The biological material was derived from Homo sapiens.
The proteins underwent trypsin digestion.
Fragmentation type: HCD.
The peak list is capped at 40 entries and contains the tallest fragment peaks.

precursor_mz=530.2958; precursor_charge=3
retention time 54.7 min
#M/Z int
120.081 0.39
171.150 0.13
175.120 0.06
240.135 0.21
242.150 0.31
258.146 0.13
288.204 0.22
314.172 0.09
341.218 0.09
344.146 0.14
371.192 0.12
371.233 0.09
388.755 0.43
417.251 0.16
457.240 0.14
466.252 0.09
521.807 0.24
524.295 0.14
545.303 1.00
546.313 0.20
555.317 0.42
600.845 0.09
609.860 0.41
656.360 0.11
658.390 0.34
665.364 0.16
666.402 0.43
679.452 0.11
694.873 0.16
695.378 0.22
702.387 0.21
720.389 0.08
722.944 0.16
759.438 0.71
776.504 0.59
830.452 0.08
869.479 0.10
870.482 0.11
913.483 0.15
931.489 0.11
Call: LQELAFQTIQEIR [firm]
Calculated mass: 1587.8621 Da
Error: +2.2 ppm
Matched intensity: 55%
Backbone bonds with an ion: 10 of 12
Protein match: DNA replication ATP-dependent helicase/nuclease DNA2 (DNA2, P51530)
Location: 179-191
Taxon: Homo sapiens
Neutral mass: 1587.866 Da
Annotated peaks:
* 175.120 = y1
* 288.204 = y2
* 417.251 = y3
* 545.303 = y4
* 658.390 = y5
* 759.438 = y6
* 242.150 = b2
* 371.192 = b3
* 555.317 = b5
* 702.387 = b6
* 830.452 = b7
* 931.489 = b8
* 869.479 = y7-H2O
* 870.482 = y7-NH3
* 600.845 = y10-H2O++
* 665.364 = y11-H2O++
* 913.483 = b8-H2O
* 524.295 = precursor-H2O+++
* 314.172 = internal ELA
* 120.081 = immonium F
Probable second peptide in the scan: GSLLEDVVPPIKPPK/3 at m/z 530.32, with b3 258.146, y3 341.218, b4 371.233, y6 679.452, y7 776.504